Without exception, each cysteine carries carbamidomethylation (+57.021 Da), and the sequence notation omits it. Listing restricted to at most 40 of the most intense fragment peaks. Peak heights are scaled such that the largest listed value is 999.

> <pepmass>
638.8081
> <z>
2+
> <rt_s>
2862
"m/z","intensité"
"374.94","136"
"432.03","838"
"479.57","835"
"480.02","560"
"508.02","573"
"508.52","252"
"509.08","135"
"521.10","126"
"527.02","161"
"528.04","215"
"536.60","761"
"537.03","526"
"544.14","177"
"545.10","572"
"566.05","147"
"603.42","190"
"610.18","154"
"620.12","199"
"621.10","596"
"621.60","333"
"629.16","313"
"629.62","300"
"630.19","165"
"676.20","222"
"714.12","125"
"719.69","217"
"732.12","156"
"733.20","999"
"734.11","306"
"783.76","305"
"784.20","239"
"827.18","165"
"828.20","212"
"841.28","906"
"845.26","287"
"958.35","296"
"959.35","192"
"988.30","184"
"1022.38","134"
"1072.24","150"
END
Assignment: GFGGPQGMLGAER, confident
Mods: none
Precursor error: -1.1 ppm
Matched intensity: 56%
Observed mass: 1275.602 Da
Stretches of unproven order: P5-Q6, A11-R13
Annotation:
ion	m/z
y3	374.94
y4	432.03
y9^2	479.57
y10^2	508.02
y11^2	536.60
b6	544.14
y5	545.10
y12^2	610.18
p-H2O^2	629.62
y6	676.20
b8-H2O	714.12
b8	732.12
y7	733.20
y7+i	734.11
b9-H2O	827.18
b9-NH3	828.20
b9	845.26
y9	958.35
y9+i	959.35
y11	1072.24

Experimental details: The sample was obtained from Rhizobium cf. leguminosarum. The sample: material: whole cell lysate; treatment: sulfoquinovose. Cleavage enzyme: trypsin. Instrument: LTQ Orbitrap Elite (fragmentation by CID). MS2 resolution: low (0.5 m/z tolerance).